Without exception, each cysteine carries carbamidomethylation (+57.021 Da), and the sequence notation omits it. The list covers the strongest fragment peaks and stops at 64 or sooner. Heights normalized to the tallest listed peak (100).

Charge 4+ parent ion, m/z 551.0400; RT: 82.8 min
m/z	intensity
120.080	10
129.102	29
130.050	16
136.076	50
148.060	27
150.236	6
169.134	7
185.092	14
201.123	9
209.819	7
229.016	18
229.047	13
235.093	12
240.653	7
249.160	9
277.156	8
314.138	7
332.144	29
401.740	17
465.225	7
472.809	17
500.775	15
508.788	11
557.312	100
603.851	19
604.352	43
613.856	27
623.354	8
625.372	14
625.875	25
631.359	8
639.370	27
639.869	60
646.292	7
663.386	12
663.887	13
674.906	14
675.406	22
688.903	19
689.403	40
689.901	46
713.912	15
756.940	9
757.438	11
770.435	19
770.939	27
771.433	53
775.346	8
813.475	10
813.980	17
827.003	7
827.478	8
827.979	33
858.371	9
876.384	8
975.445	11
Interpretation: KGAEEMETVIPVDVMRRAGI - 90%
Precursor error: -1.6 ppm | Organism: Homo sapiens
Fragment ions: 401.74 = y7^2, 508.79 = y9^2, 557.31 = y10^2, 613.86 = y11^2, 663.39 = y12^2, 713.91 = y13^2, 646.29 = b6, 876.38 = b8, 975.45 = b9, 120.08 = b3-H2O^2, 185.09 = b4-NH3^2, 858.37 = b8-H2O, 663.89 = y12^2+i

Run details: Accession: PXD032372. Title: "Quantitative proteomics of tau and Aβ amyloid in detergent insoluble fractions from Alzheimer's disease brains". This sample is of Homo sapiens origin. Sample conditions: material: frontal cortex; clinical group: Alzheimer's disease. The digestion used Lys-N. Spectra were recorded on Orbitrap Eclipse using HCD fragmentation.